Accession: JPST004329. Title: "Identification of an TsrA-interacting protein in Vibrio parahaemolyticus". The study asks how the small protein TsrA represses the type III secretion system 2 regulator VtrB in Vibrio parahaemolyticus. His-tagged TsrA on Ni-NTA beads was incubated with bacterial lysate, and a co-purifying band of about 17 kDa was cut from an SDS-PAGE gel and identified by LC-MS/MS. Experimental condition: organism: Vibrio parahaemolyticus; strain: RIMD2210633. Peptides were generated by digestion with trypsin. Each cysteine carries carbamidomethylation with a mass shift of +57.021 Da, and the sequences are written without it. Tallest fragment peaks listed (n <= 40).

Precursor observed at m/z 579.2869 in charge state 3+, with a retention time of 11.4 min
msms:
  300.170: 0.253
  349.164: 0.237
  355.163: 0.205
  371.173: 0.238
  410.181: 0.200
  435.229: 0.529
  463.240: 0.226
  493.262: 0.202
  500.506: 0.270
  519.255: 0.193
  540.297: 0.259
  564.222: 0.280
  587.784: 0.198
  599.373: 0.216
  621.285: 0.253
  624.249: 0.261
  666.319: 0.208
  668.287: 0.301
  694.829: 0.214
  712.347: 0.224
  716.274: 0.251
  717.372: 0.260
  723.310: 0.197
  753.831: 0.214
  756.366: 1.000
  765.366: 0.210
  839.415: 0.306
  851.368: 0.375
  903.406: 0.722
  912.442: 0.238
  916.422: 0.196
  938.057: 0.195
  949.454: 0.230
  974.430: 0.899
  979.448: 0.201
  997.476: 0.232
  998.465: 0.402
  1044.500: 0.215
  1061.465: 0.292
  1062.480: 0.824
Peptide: VIADYISAM[Oxidation]TDGHAQK
Estimated confidence: good
Modifications: oxidation on M9
Elemental formula: C74H118N20O26S
Monoisotopic mass: 1734.8247 Da
Precursor mass error: +8.2 ppm
Cleavages seen: 6 of 15
Order not shown by the fragments: V1-Y5, T10-D11, G12-K16
Labelled peaks:
* 435.229 = internal-YISA
* 540.297 = y5
* 587.784 = y11 2+
* 753.831 = y14-NH3 2+
* 756.366 = y7
* 903.406 = y8
* 974.430 = y9
* 997.476 = y10-CH4SO
* 1061.465 = y10